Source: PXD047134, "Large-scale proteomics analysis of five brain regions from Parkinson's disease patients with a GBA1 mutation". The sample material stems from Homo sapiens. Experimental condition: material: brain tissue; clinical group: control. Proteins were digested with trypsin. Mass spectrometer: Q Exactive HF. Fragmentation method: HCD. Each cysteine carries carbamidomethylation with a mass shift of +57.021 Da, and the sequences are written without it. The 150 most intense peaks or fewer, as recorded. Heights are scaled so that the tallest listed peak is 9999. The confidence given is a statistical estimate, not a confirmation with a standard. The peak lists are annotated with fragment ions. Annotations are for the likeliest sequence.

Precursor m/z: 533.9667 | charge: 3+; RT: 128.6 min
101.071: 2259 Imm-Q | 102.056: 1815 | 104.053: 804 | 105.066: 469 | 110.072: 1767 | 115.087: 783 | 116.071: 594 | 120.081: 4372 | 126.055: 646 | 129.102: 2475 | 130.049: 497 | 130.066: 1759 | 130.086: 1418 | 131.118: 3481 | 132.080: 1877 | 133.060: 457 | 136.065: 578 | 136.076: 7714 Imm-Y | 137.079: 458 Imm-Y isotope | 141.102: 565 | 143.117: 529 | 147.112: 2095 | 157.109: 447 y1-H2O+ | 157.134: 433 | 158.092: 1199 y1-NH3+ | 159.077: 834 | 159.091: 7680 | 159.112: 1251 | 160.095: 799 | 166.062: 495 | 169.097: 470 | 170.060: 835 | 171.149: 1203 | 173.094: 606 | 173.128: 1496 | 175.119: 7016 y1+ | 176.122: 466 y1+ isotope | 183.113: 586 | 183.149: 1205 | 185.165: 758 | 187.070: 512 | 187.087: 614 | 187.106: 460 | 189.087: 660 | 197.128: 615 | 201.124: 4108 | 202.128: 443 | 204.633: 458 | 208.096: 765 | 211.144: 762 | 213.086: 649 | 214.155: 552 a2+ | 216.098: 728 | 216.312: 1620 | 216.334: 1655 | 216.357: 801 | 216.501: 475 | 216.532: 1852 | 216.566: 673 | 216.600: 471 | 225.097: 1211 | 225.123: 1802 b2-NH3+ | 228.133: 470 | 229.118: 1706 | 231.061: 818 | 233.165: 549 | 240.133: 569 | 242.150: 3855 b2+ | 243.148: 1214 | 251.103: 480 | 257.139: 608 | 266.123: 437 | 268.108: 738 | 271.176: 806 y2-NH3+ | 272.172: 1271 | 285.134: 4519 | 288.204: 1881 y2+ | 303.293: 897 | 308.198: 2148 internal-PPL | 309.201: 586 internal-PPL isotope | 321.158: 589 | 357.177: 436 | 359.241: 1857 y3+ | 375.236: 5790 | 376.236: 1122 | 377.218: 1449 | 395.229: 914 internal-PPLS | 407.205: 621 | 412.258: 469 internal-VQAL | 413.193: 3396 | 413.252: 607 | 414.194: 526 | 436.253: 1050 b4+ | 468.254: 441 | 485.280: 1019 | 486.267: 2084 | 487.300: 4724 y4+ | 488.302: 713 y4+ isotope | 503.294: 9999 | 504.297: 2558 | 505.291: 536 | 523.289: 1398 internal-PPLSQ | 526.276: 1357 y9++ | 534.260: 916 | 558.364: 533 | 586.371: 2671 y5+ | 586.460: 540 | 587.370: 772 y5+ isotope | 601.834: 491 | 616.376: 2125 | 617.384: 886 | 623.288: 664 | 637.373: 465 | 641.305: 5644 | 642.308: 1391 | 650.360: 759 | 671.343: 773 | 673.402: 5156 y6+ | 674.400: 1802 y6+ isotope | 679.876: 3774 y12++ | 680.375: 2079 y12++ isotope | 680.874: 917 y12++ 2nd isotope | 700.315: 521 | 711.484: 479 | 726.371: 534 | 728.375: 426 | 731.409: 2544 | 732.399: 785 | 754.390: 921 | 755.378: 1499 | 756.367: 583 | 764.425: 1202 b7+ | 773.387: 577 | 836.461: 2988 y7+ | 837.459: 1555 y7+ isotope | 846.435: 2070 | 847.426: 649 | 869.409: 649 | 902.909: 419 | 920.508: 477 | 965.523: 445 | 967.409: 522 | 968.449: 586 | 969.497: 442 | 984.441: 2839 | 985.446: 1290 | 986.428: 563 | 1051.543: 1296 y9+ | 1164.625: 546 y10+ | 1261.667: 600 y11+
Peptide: LQPPLSQYSVQALR - very strong, 99%
Modifications: none
Theoretical neutral mass: 1598.8780 Da
Taxon: Homo sapiens
Neutral mass: 1598.878 Da
Stretches of unproven order: L1-Q2, S6-Q7